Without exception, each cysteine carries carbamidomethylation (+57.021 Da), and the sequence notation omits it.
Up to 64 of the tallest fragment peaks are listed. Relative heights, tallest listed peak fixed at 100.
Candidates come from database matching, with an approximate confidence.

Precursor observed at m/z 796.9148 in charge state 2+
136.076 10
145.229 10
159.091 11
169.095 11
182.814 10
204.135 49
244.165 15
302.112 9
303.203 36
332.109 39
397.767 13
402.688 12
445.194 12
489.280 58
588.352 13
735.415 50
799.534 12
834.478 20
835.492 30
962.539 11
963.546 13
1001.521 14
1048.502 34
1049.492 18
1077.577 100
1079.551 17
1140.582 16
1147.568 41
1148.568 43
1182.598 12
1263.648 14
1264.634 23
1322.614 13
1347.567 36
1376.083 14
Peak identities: immonium W (159.091), y2+ (204.135), int(WD) (302.112), y3+ (303.203), y4+ (489.280), y5+ (588.352), y6+ (735.415), y7+ (834.478), y8+ (962.539), y8+ 13C (963.546), y9+ (1077.577), y10+ (1263.648)
ID: LDTWDQVFVWVGK (99%)
Chemical formula: C77H109N17O20
Mass error: +7.3 ppm
Explained intensity: 46%
Bond coverage: 9 of 12
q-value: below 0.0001
Order taken from the database: L1-T3, G12-K13

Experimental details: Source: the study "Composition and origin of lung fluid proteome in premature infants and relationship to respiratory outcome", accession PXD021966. Organism of origin: Homo sapiens. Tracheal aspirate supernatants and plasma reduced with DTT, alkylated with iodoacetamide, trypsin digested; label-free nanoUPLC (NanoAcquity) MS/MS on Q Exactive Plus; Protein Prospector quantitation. Experimental condition: material: tracheal aspirate; clinical group: intubated premature infant with lung injury. Proteolysis was carried out with trypsin. The method of fragmentation was HCD.